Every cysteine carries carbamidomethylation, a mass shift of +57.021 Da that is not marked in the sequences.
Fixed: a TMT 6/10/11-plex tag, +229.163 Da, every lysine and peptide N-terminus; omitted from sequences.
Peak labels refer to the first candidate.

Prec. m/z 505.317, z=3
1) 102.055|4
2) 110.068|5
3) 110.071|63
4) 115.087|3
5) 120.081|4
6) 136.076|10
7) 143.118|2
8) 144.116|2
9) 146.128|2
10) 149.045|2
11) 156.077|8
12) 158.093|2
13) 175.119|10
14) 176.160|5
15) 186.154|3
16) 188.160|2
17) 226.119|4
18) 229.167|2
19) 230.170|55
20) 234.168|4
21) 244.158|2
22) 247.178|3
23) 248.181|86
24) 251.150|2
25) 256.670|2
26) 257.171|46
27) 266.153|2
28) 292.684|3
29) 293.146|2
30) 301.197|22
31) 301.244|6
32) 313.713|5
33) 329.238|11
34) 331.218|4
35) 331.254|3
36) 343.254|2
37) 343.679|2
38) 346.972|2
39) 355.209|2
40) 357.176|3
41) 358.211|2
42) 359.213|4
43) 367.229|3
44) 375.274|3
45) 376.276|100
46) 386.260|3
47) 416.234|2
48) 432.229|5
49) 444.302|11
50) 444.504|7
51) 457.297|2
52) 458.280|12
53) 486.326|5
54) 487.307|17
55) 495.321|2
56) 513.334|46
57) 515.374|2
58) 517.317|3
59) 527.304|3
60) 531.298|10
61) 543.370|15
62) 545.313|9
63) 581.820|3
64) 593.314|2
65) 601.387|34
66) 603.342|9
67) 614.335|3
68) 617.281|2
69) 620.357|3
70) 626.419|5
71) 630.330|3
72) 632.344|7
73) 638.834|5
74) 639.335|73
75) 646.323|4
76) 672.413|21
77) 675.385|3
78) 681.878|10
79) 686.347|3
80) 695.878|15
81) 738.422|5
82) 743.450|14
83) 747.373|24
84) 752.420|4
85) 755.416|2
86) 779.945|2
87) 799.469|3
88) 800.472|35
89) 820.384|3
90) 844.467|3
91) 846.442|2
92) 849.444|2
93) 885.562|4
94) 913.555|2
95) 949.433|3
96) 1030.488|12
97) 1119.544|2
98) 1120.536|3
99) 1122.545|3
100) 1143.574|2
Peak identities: imm. E = 102.055, whole tag = 230.170, y2-NH3(2+) = 244.158, y3-NH3(2+) = 292.684, y3(2+) = 301.197, b1 = 331.218, internal VEAG = 357.176, y1 = 376.276, b2 = 444.302, y2-H2O = 486.326, y2-NH3 = 487.307, a3 = 515.374, b3 = 543.370, y3 = 601.387, b4 = 672.413, b5 = 743.450, b6 = 800.472, a7 = 885.562, b7 = 913.555
Leading candidate: TLVEAGLPQK - almost certain, 99%
Mods: only the fixed ones | Elemental formula: C63[13C]8H122N14[15N]2O19 | Matched intensity: 35% | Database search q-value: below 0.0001 | Observed mass: 1512.929 Da | Residues the ladder does not order: P8-Q9

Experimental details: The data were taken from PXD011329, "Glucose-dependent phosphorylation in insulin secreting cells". Sample: Rattus norvegicus. The proteins had been digested by trypsin. These spectra were measured on LTQ Orbitrap Elite.